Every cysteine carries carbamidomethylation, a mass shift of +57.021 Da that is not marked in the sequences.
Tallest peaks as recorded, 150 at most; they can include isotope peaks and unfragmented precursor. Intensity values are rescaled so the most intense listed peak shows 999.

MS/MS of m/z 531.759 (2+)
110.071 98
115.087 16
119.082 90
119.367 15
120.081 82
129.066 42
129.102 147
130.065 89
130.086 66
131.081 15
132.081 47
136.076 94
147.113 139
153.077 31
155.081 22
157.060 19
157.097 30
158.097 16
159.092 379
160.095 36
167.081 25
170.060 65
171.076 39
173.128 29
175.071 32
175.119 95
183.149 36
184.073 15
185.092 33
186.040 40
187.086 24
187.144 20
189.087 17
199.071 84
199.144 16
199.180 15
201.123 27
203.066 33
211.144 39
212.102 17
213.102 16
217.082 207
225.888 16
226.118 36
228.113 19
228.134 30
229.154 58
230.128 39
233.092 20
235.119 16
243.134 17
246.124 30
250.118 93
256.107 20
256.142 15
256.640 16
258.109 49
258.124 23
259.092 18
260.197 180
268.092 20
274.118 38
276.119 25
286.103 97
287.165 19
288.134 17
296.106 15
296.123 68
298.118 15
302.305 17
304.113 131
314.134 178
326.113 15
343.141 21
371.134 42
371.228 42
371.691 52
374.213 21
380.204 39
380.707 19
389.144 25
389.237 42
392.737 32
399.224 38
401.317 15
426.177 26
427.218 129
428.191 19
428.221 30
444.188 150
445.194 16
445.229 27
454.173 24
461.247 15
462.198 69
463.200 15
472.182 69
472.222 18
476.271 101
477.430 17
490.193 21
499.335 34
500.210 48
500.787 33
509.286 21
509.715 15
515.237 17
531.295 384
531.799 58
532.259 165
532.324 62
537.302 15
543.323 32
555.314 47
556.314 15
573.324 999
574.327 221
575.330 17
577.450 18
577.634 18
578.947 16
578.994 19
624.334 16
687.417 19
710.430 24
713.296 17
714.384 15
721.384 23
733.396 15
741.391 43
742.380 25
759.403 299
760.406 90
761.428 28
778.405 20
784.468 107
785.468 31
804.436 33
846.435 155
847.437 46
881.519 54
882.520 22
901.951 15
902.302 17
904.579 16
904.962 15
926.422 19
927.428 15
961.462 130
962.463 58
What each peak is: 147.11 [y1], 260.20 [y2], 389.24 [y3], 476.27 [y4], 573.32 [y5], 287.17 [y5^2+], 759.40 [y6], 380.20 [y6^2+], 846.44 [y7], 961.46 [y8], 217.08 [b2], 304.11 [b3], 490.19 [b4], 129.10 [y1-H2O], 130.09 [y1-NH3], 371.23 [y3-H2O], 230.13 [y4-NH3^2+], 555.31 [y5-H2O], 741.39 [y6-H2O], 742.38 [y6-NH3], 371.69 [y6-NH3^2+], 199.07 [b2-H2O], 286.10 [b3-H2O], 472.18 [b4-H2O], 189.09 [a2], 276.12 [a3], 462.20 [a4], 157.10 [int(PS-CO)], 167.08 [int(PS-H2O)], 175.07 [int(N(deam)S-CO)], 185.09 [int(PS)], 203.07 [int(N(deam)S)], 243.13 [int(EL)], 246.12 [int(SW-CO)], 256.11 [int(SW-H2O)], 274.12 [int(SW)], 296.12 [int(PSE-H2O)], 314.13 [int(PSE)], 371.13 [int(N(deam)SW-H2O)], 389.14 [int(N(deam)SW)], 427.22 [int(PSEL)], 500.21 [int(WPSE)], 159.09 [imm. W], 160.10 [imm. W M+1], 380.71 [y6^2+ M+1], 428.22 [int(PSEL) M+1], 463.20 [a4 M+1], 556.31 [y5-H2O M+1], 574.33 [y5 M+1], 575.33 [y5 M+2], 760.41 [y6 M+1], 847.44 [y7 M+1], 962.46 [y8 M+1]
Best candidate: TN(deam)SWPSELK
Estimated confidence: 0.99
Lower-ranked matches: none found
Molecular formula: C47H71N11O17
Protein's organism: Phaffia rhodozyma
Stretches of unproven order: none

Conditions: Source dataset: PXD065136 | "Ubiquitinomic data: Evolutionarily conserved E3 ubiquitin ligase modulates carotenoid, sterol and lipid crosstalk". The material is from Phaffia rhodozyma. Recorded for this sample: strain: CBS 6938; material: cells; time: 12 h culture; extract: K-ε-GG ubiquitin remnant peptide enrichment. The enzyme used for digestion was trypsin. Which instrument and fragmentation? Q Exactive HF-X and HCD.